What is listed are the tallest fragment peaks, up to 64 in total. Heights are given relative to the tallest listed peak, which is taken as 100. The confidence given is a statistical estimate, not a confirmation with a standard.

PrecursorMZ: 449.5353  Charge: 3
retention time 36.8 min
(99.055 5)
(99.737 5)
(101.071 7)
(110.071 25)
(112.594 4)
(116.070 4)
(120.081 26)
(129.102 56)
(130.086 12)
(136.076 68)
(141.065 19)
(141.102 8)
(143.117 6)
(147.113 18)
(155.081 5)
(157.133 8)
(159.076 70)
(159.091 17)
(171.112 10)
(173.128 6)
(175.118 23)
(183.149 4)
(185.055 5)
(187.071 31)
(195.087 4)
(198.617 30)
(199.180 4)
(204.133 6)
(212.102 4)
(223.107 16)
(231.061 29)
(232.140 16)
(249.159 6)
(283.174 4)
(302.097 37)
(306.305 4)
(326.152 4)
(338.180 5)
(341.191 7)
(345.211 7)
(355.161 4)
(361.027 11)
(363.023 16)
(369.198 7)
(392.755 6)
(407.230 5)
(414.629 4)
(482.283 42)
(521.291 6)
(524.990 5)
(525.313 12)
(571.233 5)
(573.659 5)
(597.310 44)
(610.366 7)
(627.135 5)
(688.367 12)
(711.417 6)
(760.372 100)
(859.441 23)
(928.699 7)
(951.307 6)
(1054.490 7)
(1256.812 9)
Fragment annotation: 175.118: y1, 232.140: y2, 369.198: y3, 482.283: y4, 597.310: y5, 760.372: y6, 859.441: y7, 187.071: b2, 302.097: b3, 159.076: a2, 143.117: int(AV-CO), 171.112: int(AV), 195.087: int(HG), 231.061: int(DD), 110.071: immonium H, 136.076: immonium Y
Ranked matches:
- DADDAVYDLHGR, very strong, 99%
Chemical formula: C56H83N17O22
Monoisotopic mass: 1345.5899 Da
Share of listed intensity explained: 55%
Cleavages seen: 9 of 11
Measured neutral mass: 1345.584 Da
Residues the ladder does not order: D1-A2, D4-A5

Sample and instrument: The sample was sourced from Schistosoma mansoni. Sample details: material: esophageal fragment of adult worm; time: adult, 45 days after mouse infection. Cleavage enzyme: trypsin. The mass spectrometer used for acquisition was Q Exactive HF.